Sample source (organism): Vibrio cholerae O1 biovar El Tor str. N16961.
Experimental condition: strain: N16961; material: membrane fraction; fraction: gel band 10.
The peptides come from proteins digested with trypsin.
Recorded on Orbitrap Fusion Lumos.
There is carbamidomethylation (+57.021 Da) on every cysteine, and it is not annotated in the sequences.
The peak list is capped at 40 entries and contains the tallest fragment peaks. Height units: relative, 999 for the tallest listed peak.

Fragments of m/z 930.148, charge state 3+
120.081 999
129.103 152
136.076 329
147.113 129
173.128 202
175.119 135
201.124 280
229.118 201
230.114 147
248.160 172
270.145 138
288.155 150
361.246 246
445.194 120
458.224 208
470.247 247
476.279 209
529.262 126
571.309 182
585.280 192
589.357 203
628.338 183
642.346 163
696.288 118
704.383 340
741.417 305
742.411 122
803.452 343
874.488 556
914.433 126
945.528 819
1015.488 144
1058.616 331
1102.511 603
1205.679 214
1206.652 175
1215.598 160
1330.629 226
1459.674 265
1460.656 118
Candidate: LDTQIAVSGSYVSDFFIAAVDLDLTK 99%
Molecular formula: C127H198N28O42
Calculated monoisotopic mass: 2787.4218 Da
Explained intensity: 63%
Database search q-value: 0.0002
Precursor neutral mass: 2787.422 Da
Stretches of unproven order: L1-D2, T3-Q4, S8-F15, L22-D23
Interpreted peaks:
120.081 → imm F
129.103 → y1-H2O+
136.076 → imm Y
147.113 → y1+
201.124 → a2+
229.118 → b2+
230.114 → int. TQ
248.160 → y2+
361.246 → y3+
458.224 → b4+
571.309 → b5+
589.357 → y5+
642.346 → b6+
704.383 → y6+
741.417 → b7+
803.452 → y7+
874.488 → y8+
945.528 → y9+
1058.616 → y10+
1205.679 → y11+
Further peaks fit a co-eluting peptide: SLSIEDISTTEVDGHTR, 2+, precursor 930.46. Ions: y1+ 175.119, b3+ 288.155, y4+ 470.247, y8+ 914.433, y9+ 1015.488, y10+ 1102.511, y11+ 1215.598, y12+ 1330.629, y13+ 1459.674